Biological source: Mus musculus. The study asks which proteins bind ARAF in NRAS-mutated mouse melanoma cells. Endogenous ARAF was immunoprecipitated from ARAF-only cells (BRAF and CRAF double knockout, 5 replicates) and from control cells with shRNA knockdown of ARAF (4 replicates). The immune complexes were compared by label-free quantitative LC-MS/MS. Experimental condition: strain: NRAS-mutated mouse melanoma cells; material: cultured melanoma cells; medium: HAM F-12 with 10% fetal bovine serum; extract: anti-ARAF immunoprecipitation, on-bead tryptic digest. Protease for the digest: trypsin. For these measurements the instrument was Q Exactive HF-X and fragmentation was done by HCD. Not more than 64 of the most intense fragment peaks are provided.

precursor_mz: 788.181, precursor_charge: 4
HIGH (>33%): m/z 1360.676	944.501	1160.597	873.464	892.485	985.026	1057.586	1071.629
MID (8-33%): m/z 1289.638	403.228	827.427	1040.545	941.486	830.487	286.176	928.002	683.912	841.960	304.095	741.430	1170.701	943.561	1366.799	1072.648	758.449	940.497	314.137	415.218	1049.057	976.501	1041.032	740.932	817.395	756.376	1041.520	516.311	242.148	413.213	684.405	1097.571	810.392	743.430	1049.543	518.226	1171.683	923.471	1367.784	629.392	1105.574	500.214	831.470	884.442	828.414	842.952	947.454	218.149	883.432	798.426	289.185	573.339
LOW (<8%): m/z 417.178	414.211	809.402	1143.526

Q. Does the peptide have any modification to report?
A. No modification to report.

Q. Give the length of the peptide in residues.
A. It has 30 residues.

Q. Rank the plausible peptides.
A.
* AQNVTLEAILQNATSDNPVVQLSAVQAARK	almost certain

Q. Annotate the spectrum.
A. b4 = 413.213, internal TLEA = 415.218, y5 = 573.339, y13++ = 683.912, y14++ = 740.932, y14++ isotope = 741.430, b7 = 756.376, b8-H2O = 809.402, b8-NH3 = 810.392, b8 = 827.427, y8 = 830.487, y16++ = 841.960, y17++ = 892.485, b9-NH3 = 923.471, y18++ = 928.002, b9 = 940.497, y9 = 943.561, y19-NH3++ = 976.501, y19++ = 985.026, y20-NH3++ = 1040.545, y20++ = 1049.057, y10 = 1071.629, y11 = 1170.701, y13 = 1366.799

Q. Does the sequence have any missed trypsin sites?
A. n = 1; after R29.